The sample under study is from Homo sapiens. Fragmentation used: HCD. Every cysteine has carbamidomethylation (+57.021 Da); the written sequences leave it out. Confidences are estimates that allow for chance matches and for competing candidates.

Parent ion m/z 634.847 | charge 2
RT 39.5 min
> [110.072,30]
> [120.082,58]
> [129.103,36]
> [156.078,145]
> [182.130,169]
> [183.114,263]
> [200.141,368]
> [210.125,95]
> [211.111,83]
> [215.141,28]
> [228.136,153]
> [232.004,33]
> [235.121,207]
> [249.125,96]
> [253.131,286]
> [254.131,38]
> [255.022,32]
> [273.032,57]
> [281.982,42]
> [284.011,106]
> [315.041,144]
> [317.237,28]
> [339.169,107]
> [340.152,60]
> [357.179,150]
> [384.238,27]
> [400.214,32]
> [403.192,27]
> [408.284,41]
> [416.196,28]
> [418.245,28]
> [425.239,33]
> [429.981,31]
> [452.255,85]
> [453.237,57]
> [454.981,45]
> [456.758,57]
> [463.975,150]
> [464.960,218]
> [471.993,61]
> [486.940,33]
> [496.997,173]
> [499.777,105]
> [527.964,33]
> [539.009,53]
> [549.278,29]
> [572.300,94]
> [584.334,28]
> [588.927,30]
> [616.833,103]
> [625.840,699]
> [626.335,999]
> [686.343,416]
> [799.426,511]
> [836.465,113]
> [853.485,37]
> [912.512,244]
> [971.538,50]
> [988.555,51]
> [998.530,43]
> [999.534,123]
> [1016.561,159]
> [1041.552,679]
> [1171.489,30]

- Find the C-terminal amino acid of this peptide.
  Histidine, written H.

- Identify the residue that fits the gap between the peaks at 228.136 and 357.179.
  Peak-to-peak difference 129.043; matches glutamate (E), residue mass 129.043.

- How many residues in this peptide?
  The peptide is 10 residues long.

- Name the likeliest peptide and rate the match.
  QVEILNRYPH [0.99]

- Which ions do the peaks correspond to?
  parent-NH3++: 626.335
parent-H2O++: 625.840
y8+: 1041.552
y6+: 799.426
y5+: 686.343
a2+: 200.141
y2+: 253.131
y7+: 912.512
y2-H2O+: 235.121
b8+: 1016.561
b2+: 228.136
b3+: 357.179
y1+: 156.078
b8-NH3+: 999.534
b7-NH3+: 836.465
b3-H2O+: 339.169
b8-H2O++: 499.777
b2-H2O+: 210.125
y4+: 572.300
b4-H2O+: 452.255
b2-NH3+: 211.111
b3-NH3+: 340.152
b4-NH3+: 453.237
y7++: 456.758
b7+: 853.485
y6++: 400.214
Imm-H: 110.072
b7-H2O++: 418.245
y3+: 416.196
int LNR: 384.238

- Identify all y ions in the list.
  y1, y2, y3, y4, y5, y6, y7 and y8.

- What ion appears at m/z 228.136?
  m/z 228.136 is b2+: the first 2 residues (QV), charge 1+.